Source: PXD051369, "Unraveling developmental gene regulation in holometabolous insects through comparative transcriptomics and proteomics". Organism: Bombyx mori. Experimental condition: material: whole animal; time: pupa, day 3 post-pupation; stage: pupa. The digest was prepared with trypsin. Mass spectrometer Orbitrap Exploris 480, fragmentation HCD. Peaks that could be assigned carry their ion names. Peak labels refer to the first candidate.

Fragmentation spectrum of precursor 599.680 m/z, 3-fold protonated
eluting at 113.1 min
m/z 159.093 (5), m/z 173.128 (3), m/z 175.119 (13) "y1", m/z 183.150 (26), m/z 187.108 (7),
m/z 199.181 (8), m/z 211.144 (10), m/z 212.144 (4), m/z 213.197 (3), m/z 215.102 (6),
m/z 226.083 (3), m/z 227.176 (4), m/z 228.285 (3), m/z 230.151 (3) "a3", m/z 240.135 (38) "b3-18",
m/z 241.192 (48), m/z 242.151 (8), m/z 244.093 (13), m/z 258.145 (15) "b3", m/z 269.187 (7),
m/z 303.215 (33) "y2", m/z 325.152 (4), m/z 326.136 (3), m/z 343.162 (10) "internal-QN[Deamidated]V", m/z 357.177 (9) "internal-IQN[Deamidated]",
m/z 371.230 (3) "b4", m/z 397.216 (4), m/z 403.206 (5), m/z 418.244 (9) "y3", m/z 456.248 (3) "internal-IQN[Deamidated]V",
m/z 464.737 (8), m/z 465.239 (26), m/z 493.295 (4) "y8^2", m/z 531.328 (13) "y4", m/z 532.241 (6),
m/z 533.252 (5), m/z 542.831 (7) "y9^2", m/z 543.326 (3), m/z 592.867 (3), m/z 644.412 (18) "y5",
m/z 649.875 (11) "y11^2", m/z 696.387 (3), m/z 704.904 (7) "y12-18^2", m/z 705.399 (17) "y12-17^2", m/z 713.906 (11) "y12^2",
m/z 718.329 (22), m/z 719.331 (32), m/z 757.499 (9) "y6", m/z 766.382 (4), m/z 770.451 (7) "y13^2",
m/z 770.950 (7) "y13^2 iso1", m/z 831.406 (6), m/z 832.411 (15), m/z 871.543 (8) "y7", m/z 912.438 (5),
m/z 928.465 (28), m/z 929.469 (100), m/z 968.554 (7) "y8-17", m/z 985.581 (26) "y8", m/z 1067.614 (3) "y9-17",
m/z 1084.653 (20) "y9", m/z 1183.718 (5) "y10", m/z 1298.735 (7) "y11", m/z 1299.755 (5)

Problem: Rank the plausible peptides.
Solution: GSIIQN[Deamidated]VVNNLIIDKR
Match confidence: 0.98
Runners-up: none close

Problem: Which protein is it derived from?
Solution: Low molecular mass lipoprotein PBMHPC-23 (P09338), residues 62 to 77; the same sequence is also encoded elsewhere (other genes: 2).

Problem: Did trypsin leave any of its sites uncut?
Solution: 1 skipped, after K15.

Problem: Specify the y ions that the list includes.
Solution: y1, y2, y3, y4, y5, y6, y7, y8, y9, y10, y11, y12 and y13.